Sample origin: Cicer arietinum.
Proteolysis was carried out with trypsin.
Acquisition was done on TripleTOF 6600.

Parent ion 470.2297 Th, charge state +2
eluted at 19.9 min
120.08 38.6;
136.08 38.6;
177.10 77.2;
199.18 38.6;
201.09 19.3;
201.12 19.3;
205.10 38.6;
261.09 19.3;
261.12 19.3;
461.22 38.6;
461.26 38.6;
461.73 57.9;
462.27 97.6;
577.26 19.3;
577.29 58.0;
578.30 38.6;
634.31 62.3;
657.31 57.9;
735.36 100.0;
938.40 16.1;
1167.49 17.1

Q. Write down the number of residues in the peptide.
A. Its length is 9 residues.

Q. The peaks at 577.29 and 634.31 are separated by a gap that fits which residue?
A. Spacing 57.02 -> glycine (G), residue mass 57.02.

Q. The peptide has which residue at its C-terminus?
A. R, that is, arginine.

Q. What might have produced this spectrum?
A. GFTGDSSLR (confidence 99%)

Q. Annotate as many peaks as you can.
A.
mz,ion
462.27,y4
577.29,y5
634.31,y6
735.36,y7
205.10,b2
177.10,a2
461.22,precursor-H2O++
201.12,int. SL
120.08,F immonium